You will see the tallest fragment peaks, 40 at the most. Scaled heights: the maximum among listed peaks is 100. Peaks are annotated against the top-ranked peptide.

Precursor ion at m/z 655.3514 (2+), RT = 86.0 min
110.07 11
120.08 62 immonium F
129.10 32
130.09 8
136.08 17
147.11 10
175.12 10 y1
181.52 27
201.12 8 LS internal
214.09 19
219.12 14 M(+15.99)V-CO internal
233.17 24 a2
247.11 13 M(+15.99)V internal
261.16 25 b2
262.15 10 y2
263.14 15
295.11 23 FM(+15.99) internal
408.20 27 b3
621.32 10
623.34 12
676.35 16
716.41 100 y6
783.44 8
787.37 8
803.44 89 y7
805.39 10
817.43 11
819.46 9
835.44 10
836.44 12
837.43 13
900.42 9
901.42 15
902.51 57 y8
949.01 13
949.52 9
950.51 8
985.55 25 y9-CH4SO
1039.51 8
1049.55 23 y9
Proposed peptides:
* IFM(+15.99)VSPPFLSR: 0.99
PTMs: oxidation on M3
Chemical formula: C62H96N14O15S
Calculated monoisotopic mass: 1308.6900 Da
Backbone bonds with an ion: 6 of 10

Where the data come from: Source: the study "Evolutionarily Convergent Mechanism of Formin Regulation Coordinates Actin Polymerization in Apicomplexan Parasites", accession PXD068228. This sample is of Toxoplasma gondii ME49 origin. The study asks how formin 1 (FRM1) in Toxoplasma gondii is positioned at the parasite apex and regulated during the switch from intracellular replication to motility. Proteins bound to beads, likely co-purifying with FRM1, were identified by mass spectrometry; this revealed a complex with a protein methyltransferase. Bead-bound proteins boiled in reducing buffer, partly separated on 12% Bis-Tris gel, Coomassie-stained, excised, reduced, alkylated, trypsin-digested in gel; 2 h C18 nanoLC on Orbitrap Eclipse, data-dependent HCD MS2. Conditions of this sample: strain: ME49; extract: in-gel tryptic digest. enzyme=trypsin. Instrument: Orbitrap Eclipse.